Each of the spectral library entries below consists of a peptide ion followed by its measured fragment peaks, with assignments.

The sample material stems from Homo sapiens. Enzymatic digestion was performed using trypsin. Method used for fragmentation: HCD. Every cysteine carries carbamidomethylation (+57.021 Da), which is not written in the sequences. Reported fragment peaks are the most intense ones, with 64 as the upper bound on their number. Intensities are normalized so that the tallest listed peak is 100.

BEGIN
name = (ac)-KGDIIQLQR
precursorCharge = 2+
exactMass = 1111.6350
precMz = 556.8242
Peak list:
101.070; 2 [Q immonium]
102.054; 2
110.071; 2
120.080; 17
125.107; 7
126.091; 24
129.102; 7
130.085; 2
143.117; 4 [a1]
147.112; 4
154.085; 3
167.081; 2
171.112; 12 [b1]
175.118; 12 [y1]
191.118; 4
210.125; 3 [b2-H2O]
211.109; 2 [b2-NH3]
228.133; 3 [b2]
245.077; 2
282.108; 3
284.123; 2
286.155; 2
303.177; 7 [y2]
307.141; 2
308.124; 2
316.113; 2
325.150; 3 [b3-H2O]
326.133; 6 [b3-NH3]
343.161; 19 [b3]
367.195; 2
395.192; 2
399.236; 2 [y3-NH3]
410.235; 2
416.259; 10 [y3]
428.249; 8 [a4]
438.240; 2
456.244; 10 [b4]
524.268; 2
526.304; 3 [y4-H2O]
527.302; 11
538.267; 5
539.312; 2
541.336; 4 [a5]
544.319; 27 [y4]
547.817; 19 [parent-H2O(2+)]
548.311; 100 [parent-NH3(2+)]
569.327; 4 [b5]
657.402; 39 [y5]
680.363; 3 [b6-NH3]
697.387; 3 [b6]
704.354; 3
731.411; 2
759.861; 2
770.485; 21 [y6]
810.473; 3 [b7]
818.431; 2
848.411; 2
885.512; 24 [y7]
942.533; 58 [y8]
952.520; 2
966.522; 2
977.454; 4
984.545; 7
985.535; 2
END
Reliability: firm

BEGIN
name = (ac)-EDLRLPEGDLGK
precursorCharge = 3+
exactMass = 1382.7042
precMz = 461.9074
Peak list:
102.054; 12 [E immonium]
112.087; 5 [R-NH3 immonium]
120.081; 7
126.055; 34
129.102; 32 [y1-H2O]
130.086; 16 [y1-NH3]
144.065; 47 [a1]
147.112; 31 [y1]
173.128; 5
185.164; 9
186.123; 14 [y2-H2O]
195.076; 7
199.108; 7 [int(PE-CO)]
201.123; 7
204.134; 63 [y2]
223.071; 11
227.102; 11 [int(PE)]
241.081; 15
251.065; 10
253.164; 8
259.091; 10 [a2]
260.628; 20
269.077; 10 [b2-H2O]
269.634; 27 [b4-H2O(2+)]
270.193; 6 [int(LR)]
278.639; 13 [b4(2+)]
287.087; 13 [b2]
302.097; 6 [int(EGD)]
317.218; 59 [y3]
335.182; 11 [b5(2+)]
349.178; 11 [y7-H2O(2+)]
358.184; 31 [y7(2+)]
383.276; 5 [int(LRL)]
399.151; 16 [int(PEGD)]
432.242; 14 [y4]
483.769; 6 [y9-H2O(2+)]
489.266; 67 [y5]
492.775; 33 [y9(2+)]
512.232; 7 [int(PEGDL)]
520.250; 18
538.261; 100 [b4-H2O]
540.313; 12 [y10-H2O(2+)]
549.318; 87 [y10(2+)]
556.272; 26 [b4]
600.296; 25 [y6-H2O]
606.831; 53 [y11(2+)]
618.307; 44 [y6]
623.349; 22
627.836; 9
633.335; 20
641.362; 8 [a5]
651.345; 67 [b5-H2O]
668.335; 11
669.354; 26 [b5]
679.339; 11
709.394; 12
715.360; 56 [y7]
763.396; 5
781.419; 21
822.478; 7
896.445; 14
951.505; 6
1049.484; 6 [b9-H2O]
1067.494; 15 [b9]
END
Reliability: firm